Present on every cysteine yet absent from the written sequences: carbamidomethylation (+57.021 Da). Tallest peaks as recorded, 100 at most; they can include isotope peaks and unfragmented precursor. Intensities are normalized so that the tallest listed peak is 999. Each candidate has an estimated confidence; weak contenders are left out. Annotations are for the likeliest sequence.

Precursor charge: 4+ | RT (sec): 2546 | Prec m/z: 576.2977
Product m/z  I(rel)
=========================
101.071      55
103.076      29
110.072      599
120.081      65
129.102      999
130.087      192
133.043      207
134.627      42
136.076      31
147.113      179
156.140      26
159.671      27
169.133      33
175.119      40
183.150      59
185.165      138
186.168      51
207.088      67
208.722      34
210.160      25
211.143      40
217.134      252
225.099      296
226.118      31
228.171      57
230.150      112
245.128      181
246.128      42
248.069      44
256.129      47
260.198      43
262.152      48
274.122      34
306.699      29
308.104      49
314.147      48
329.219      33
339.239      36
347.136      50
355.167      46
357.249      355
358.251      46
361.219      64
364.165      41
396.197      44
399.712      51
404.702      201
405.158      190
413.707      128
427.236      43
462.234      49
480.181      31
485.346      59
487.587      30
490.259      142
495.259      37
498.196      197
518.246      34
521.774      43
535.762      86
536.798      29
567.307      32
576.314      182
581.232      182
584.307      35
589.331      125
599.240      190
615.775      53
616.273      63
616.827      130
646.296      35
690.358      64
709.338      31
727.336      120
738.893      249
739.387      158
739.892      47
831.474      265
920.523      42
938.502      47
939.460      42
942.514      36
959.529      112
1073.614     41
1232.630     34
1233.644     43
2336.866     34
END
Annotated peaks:
- 147.113: y1
- 260.198: y2
- 357.249: y3
- 485.346: y4
- 831.474: y7
- 959.529: y8
- 1232.630: y10
- 616.827: y10++
- 690.358: y11++
- 738.893: y12++
- 225.099: b2
- 498.196: b5
- 599.240: b6
- 727.336: b7
- 364.165: b7++
- 413.707: b8++
- 462.234: b9++
- 535.762: b10++
- 615.775: b11++
- 129.102: y1-H2O
- 130.087: y1-NH3
- 339.239: y3-H2O
- 942.514: y8-NH3
- 207.088: b2-H2O
- 480.181: b5-H2O
- 581.232: b6-H2O
- 709.338: b7-H2O
- 355.167: b7-H2O++
- 404.702: b8-H2O++
- 183.150: int. PL-CO
- 211.143: int. PL
- 217.134: int. PF-CO
- 228.171: int. KV
- 230.150: int. TK
- 245.128: int. PF
- 246.128: int. CL-CO
- 248.069: int. SC
- 274.122: int. CL
- 308.104: int. FC
- 329.219: int. TKV
- 347.136: int. SCV
- 405.158: int. PFC
- 518.246: int. PFCL
- 646.296: int. PFCLQ
- 101.071: imm Q
- 110.072: imm H
- 120.081: imm F
- 133.043: imm C(cam)
- 358.251: y3 iso1
- 616.273: b11++ iso1
- 1233.644: y10 iso1
Peptide: HSTGDTKVPFCLQSCVKPLK (near certain)
Modifications: only the fixed ones
Elemental formula: C100H164N28O30S2
Theoretical neutral mass: 2301.1610 Da
Matched intensity: 78%
Backbone bonds with an ion: 14 of 19
Source protein: Glutaminase kidney isoform, mitochondrial (GLS, O94925)
Residues: 273-292
Species: Homo sapiens
Measured neutral mass: 2301.162 Da
Order not fixed by the main ion series: H1-S2, T3-D5, S14-V16

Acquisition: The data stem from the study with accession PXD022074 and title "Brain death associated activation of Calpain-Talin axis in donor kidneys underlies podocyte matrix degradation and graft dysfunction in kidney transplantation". Sample source (organism): Homo sapiens. The sample: run type: fraction series; material: kidney cortex biopsy, pooled; fraction: gel slice 11. Enzymatic digestion was performed using trypsin. Spectra were acquired on Q Exactive HF.